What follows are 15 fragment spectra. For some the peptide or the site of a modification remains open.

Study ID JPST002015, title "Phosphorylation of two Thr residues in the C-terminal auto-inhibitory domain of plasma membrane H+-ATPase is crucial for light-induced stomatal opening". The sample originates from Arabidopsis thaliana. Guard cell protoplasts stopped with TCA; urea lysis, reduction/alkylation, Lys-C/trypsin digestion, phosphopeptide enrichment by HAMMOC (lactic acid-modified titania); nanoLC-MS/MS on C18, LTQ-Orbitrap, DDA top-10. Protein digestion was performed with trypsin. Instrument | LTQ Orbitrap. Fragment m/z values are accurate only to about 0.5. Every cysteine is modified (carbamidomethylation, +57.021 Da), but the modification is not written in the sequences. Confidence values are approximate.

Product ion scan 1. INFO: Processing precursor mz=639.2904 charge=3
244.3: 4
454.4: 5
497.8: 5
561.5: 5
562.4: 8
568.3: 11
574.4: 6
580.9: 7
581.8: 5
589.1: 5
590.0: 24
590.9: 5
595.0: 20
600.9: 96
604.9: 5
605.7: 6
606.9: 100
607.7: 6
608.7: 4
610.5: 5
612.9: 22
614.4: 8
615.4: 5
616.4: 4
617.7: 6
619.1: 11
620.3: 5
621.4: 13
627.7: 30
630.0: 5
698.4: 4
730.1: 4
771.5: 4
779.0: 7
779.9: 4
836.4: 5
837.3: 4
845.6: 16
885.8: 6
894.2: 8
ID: KLEIATHNS[Phospho]GSLSSS[Phospho]PK, 25%; alternatively KLEIATHNSGS[Phospho]LSSS[Phospho]PK, 20%; alternatively KLEIATHNSGS[Phospho]LS[Phospho]SSPK, 15%; alternatively KLEIATHNSGSLSS[Phospho]S[Phospho]PK, 10%
Localization is not certain.
Peak assignments, assuming the first: 454.4 b8(2+), 562.4 y10(2+), 568.3 y5-NH3, 600.9 b11-H2O(2+), 606.9 p-H3PO4(3+), 617.7 b12-H3PO4(2+), 698.4 y6, 836.4 b16-H3PO4(2+), 845.6 y16-H3PO4(2+), 894.2 y16(2+)

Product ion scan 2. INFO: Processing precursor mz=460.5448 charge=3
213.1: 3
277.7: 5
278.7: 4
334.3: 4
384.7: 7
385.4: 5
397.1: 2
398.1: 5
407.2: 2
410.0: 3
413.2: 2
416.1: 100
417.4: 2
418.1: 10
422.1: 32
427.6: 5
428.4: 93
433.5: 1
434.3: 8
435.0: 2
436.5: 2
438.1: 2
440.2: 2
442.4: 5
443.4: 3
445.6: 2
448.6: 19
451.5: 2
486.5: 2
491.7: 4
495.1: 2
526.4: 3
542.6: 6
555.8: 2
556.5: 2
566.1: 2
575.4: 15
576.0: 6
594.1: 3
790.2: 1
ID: ETS[Phospho]DVTIIEHR, 85%
Elemental formula: C54H91N16O24P
Calculated mass: 1378.6130 Da
Peak assignments: 213.1 b2-H2O, 277.7 y4(2+), 334.3 y5(2+), 384.7 y6(2+), 398.1 b3, 428.4 p-H3PO4(3+), 434.3 y7(2+), 491.7 y8(2+), 575.4 y9(2+)

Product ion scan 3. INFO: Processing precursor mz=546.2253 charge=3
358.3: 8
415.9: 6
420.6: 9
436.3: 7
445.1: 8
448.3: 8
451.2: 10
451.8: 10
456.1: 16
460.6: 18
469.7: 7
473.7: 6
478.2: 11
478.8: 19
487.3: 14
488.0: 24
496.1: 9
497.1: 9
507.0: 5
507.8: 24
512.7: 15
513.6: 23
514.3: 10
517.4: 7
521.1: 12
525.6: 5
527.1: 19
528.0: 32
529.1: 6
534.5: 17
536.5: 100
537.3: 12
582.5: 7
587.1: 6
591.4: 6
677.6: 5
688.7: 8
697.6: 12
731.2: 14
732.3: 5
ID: NKPGGFSSMGSMGS[Phospho]GR, 85%
Elemental formula: C62H102N21O25PS2
Calculated mass: 1635.6535 Da
Peak assignments: 358.3 y4-H3PO4, 436.3 b5-H2O, 456.1 y4, 469.7 y10-H3PO4(2+), 513.6 p-H3PO4(3+), 525.6 b11(2+), 587.1 y5, 591.4 b12(2+), 731.2 y7, 732.3 y7 iso1

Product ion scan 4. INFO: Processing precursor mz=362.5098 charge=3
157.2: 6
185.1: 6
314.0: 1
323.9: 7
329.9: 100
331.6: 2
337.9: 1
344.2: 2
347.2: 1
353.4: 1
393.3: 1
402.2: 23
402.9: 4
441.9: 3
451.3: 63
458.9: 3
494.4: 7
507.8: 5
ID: ALAHLLHGS[Phospho]S, 80%; alternatively ALAHLLHGSS[Phospho], 15%
Localization is not certain.
Peak assignments, assuming the first: 157.2 a2, 402.2 y8-H3PO4(2+), 441.9 b9-H3PO4(2+), 451.3 y8(2+), 458.9 y9-H3PO4(2+), 507.8 y9(2+)

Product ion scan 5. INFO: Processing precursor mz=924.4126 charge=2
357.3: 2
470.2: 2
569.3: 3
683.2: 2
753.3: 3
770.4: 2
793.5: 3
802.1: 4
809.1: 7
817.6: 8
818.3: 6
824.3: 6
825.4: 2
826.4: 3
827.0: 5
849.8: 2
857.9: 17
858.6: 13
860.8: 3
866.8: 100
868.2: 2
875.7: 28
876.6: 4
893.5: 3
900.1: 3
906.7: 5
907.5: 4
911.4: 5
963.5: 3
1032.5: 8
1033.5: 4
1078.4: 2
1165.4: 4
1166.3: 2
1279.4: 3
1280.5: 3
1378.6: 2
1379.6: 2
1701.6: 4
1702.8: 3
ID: NLEIVNSSS[Phospho]PSS[Phospho]PTKK, 40%; alternatively NLEIVNSS[Phospho]SPSS[Phospho]PTKK, 25%; alternatively NLEIVNSSS[Phospho]PS[Phospho]SPTKK, 10%; alternatively NLEIVNSS[Phospho]SPS[Phospho]SPTKK, 5%
Localization is not certain.
Peak assignments, assuming the first: 470.2 b4, 569.3 b5, 683.2 b6, 753.3 b7-NH3, 770.4 b7, 818.3 y15-H3PO4(2+), 824.3 y7, 825.4 y7 iso1, 858.6 y15-H2O(2+), 875.7 p-H3PO4(2+), 893.5 y8-H3PO4, 1078.4 y9, 1165.4 y10, 1166.3 y10 iso1, 1279.4 y11, 1378.6 y12, 1701.6 b15, 1702.8 b15 iso1

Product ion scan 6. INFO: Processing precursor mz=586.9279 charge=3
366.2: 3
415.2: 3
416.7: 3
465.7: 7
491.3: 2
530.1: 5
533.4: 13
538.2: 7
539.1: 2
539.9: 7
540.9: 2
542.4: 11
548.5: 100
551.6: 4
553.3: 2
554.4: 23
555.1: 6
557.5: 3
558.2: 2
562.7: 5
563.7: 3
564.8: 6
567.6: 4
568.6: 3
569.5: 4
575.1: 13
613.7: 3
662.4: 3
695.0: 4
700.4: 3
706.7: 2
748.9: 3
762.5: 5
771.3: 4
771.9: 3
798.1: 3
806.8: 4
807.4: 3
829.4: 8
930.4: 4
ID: KLETLDET[Phospho]SEGEEAK, 60%; alternatively KLETLDETS[Phospho]EGEEAK, 40%
Localization is not certain.
Peak assignments, assuming the first: 415.2 b7(2+), 416.7 y8-H3PO4(2+), 465.7 y8(2+), 533.4 y5, 554.4 p-H3PO4(3+), 564.8 b10-H3PO4(2+), 662.4 y6, 695.0 y12(2+), 700.4 b6, 771.3 b13(2+), 829.4 b7, 930.4 y8

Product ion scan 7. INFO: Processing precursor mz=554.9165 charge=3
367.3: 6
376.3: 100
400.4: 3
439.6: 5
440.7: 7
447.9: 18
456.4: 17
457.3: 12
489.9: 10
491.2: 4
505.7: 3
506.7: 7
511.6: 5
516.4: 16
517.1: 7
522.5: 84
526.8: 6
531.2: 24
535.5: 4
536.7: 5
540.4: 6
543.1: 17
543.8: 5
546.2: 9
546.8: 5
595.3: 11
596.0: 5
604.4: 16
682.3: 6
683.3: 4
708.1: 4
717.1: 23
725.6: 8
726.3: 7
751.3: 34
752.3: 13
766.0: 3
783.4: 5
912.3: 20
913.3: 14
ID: LVNEPETEPSS[Phospho]PQR, 85%; alternatively LVNEPETEPS[Phospho]SPQR, 15%
Localization is not certain.
Elemental formula: C66H108N19O29P
Calculated mass: 1661.7298 Da
Peak assignments, assuming the first: 376.3 y6(2+), 400.4 y3, 440.7 y7(2+), 447.9 b8-H2O(2+), 456.4 b4, 491.2 y8(2+), 506.7 y9-H3PO4(2+), 522.5 p-H3PO4(3+), 595.3 y10-H2O(2+), 604.4 y10(2+), 682.3 b6, 751.3 y6, 752.3 y6 iso1, 783.4 b7, 912.3 b8, 913.3 b8 iso1

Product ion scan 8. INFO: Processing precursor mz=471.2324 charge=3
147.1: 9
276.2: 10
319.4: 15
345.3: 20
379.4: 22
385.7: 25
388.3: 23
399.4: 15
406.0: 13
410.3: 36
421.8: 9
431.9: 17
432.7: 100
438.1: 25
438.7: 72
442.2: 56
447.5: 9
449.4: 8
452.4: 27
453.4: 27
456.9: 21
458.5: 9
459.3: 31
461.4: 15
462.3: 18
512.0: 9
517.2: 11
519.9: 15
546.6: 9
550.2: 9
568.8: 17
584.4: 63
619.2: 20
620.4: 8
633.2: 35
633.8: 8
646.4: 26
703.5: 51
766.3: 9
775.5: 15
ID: RLS[Phospho]LSEEQLEK, 95%
Elemental formula: C56H99N16O24P
Calculated mass: 1410.6756 Da
Peak assignments: 147.1 y1, 276.2 y2, 319.4 b5(2+), 388.3 y6(2+), 399.4 b7-H3PO4(2+), 431.9 y7(2+), 438.7 p-H3PO4(3+), 452.4 b4-H3PO4, 517.2 y4, 519.9 b9-H3PO4(2+), 550.2 b4, 568.8 b9(2+), 584.4 b10-H3PO4(2+), 619.2 y10-H2O(2+) or b5-H2O, 633.2 b10(2+), 646.4 y5, 766.3 b6, 775.5 y6

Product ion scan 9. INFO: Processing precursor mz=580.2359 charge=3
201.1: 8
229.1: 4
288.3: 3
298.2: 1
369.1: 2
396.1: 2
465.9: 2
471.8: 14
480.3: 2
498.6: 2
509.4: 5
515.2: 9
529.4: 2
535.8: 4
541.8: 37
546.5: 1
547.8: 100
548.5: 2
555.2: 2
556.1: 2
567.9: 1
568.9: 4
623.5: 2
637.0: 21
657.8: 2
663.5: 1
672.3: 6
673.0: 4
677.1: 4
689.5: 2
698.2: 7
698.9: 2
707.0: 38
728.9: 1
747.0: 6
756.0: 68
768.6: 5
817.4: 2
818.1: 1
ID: DLS[Phospho]ASQDS[Phospho]TKEELR, 70%; alternatively DLS[Phospho]ASQDST[Phospho]KEELR, 25%
Localization is not certain.
Peak assignments, assuming the first: 201.1 a2, 229.1 b2, 288.3 y2, 298.2 b3-H3PO4, 369.1 b4-H3PO4, 471.8 y7(2+), 541.8 y13(3+), 547.8 p-H3PO4(3+), 548.5 b10-H3PO4(2+), 623.5 y11-H3PO4(2+), 637.0 y10(2+), 672.3 y11(2+), 707.0 y12-H3PO4(2+), 756.0 y12(2+)

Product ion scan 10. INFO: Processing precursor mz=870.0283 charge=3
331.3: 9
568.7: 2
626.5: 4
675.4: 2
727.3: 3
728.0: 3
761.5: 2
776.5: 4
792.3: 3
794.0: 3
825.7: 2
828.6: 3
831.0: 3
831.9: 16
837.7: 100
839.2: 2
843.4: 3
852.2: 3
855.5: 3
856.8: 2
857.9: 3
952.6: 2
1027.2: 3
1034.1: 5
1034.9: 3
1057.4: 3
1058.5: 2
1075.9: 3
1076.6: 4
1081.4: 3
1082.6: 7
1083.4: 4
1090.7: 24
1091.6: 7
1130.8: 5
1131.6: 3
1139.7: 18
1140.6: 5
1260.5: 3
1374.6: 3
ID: GGDVES[Phospho]GKSEHADSDSDTFYIPSK, 55%; alternatively GGDVESGKS[Phospho]EHADSDSDTFYIPSK, 30%
Localization is not certain.
Peak assignments, assuming the first: 331.3 y3, 568.7 b12-H3PO4(2+), 626.5 b13-H3PO4(2+), 675.4 b13(2+), 776.5 b15(2+), 828.6 b17-H3PO4(2+), 837.7 p-H3PO4(3+), 855.5 y7, 1027.2 y19-H3PO4(2+), 1034.1 b20-H3PO4(2+), 1057.4 y9, 1058.5 y9 iso1, 1075.9 y19(2+), 1090.7 b21-H3PO4(2+), 1139.7 b21(2+), 1374.6 y12

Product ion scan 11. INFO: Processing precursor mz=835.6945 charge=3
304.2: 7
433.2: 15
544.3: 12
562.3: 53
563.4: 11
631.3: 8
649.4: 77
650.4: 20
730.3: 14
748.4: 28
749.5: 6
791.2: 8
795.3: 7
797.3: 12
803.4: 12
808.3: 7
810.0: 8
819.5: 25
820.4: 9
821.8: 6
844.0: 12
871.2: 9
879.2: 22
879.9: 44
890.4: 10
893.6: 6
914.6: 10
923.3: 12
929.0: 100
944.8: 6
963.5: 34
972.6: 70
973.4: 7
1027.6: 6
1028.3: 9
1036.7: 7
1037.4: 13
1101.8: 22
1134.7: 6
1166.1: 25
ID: S[Phospho]APTT[Phospho]PINQNAAAAFAAVSEEER, 65%; alternatively SAPT[Phospho]T[Phospho]PINQNAAAAFAAVSEEER, 15%; alternatively S[Phospho]APT[Phospho]TPINQNAAAAFAAVSEEER, 15%
Localization is not certain.
Peak assignments, assuming the first: 304.2 y2, 433.2 y3, 544.3 y4-H2O, 562.3 y4, 563.4 y4 iso1, 631.3 y5-H2O, 649.4 y5, 730.3 b7-H3PO4, 748.4 y6, 749.5 y6 iso1, 795.3 b16-H3PO4(2+), 803.4 p-H3PO4(3+), 808.3 b15(2+), 819.5 y7, 820.4 y7 iso1, 844.0 b16(2+), 890.4 y8, 929.0 b18(2+), 944.8 y18(2+), 963.5 b19-H2O(2+), 972.6 b19(2+), 1028.3 b20-H2O(2+), 1036.7 y20-H3PO4(2+), 1037.4 b20(2+) or y9, 1101.8 b21(2+), 1166.1 b22(2+)

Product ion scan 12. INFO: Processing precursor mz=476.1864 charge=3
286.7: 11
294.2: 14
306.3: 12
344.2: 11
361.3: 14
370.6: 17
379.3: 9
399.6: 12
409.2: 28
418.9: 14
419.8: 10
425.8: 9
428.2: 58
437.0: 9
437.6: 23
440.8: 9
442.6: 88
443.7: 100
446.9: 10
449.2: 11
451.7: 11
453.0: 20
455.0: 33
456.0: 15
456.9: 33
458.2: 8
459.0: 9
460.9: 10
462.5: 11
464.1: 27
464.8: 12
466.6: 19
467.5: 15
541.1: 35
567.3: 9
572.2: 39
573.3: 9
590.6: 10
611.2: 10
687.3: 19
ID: S[Phospho]KSLDEDYDM[Oxidation]K, 65%; alternatively SKS[Phospho]LDEDYDM[Oxidation]K, 30%
Localization is not certain.
Peak assignments, assuming the first: 294.2 y2, 306.3 b5(2+), 344.2 y5(2+), 370.6 b6(2+), 379.3 b7-H3PO4(2+), 409.2 y3, 428.2 b7(2+), 443.7 p-H3PO4(3+), 460.9 b8-H3PO4(2+), 567.3 b9(2+), 572.2 y4, 573.3 y4 iso1, 611.2 b5, 687.3 y5

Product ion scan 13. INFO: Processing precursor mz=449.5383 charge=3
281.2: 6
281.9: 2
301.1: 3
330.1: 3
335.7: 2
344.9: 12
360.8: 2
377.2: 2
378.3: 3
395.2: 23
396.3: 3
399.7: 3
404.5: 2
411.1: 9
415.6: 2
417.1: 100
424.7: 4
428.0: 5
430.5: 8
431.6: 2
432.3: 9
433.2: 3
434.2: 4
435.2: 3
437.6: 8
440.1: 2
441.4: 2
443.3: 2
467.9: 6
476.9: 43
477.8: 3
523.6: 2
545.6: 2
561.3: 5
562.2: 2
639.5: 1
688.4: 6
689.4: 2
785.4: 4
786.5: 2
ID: TRHPS[Phospho]PETWR, 95%
Elemental formula: C55H84N19O19P
Calculated mass: 1345.5928 Da
Peak assignments: 281.2 b5-H3PO4(2+), 344.9 y5(2+), 377.2 b3-H2O, 395.2 b3, 396.3 b3 iso1, 417.1 p-H3PO4(3+), 476.9 y7(2+), 561.3 b5-H3PO4, 562.2 b5-H3PO4 iso1, 688.4 y5, 689.4 y5 iso1

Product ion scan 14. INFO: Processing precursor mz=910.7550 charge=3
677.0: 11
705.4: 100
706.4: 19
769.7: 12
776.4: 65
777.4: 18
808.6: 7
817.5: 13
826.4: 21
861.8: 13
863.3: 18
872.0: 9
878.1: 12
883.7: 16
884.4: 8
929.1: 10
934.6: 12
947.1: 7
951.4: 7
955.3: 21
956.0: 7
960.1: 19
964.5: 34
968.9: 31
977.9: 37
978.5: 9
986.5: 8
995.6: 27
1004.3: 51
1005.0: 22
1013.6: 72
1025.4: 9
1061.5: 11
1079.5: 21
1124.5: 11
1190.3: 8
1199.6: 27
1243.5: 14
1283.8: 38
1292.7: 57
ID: RDSSDSS[Phospho]PIVEVGEIDTSAPFQSVK, 60%; alternatively RDSSDS[Phospho]SPIVEVGEIDTSAPFQSVK, 15%; alternatively RDSS[Phospho]DSSPIVEVGEIDTSAPFQSVK, 10%; alternatively RDS[Phospho]SDSSPIVEVGEIDTSAPFQSVK, 10%
Localization is not certain.
Peak assignments, assuming the first: 677.0 b12(2+), 705.4 y6, 706.4 y6 iso1, 769.7 b14(2+), 776.4 y7, 817.5 b15-H2O(2+), 826.4 b15(2+), 863.3 y8, 878.1 p-H3PO4(3+), 883.7 b16(2+), 929.1 b18-H3PO4(2+), 934.6 b17(2+), 964.5 y9, 968.9 b18-H2O(2+), 977.9 b18(2+), 1013.6 b19(2+), 1025.4 b9, 1079.5 y10, 1124.5 b10, 1199.6 b22(2+), 1243.5 b23(2+) or b24-H3PO4(2+), 1283.8 b24-H2O(2+), 1292.7 b24(2+)

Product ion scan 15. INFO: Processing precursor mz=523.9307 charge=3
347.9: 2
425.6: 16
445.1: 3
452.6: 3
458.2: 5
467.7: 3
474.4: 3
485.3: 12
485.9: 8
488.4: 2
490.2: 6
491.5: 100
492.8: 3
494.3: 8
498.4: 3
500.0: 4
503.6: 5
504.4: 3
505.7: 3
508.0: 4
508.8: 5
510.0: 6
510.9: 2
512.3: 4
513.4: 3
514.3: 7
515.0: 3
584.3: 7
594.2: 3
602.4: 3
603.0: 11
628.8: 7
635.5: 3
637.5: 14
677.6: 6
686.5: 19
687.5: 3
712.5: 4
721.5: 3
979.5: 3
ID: VVS[Phospho]PKPGIQEHNGK, 90%
Elemental formula: C65H109N20O23P
Calculated mass: 1568.7712 Da
Peak assignments: 425.6 y12-H3PO4(3+), 491.5 p-H3PO4(3+), 584.3 y5, 603.0 y11(2+), 637.5 y12-H3PO4(2+), 686.5 y12(2+), 979.5 y9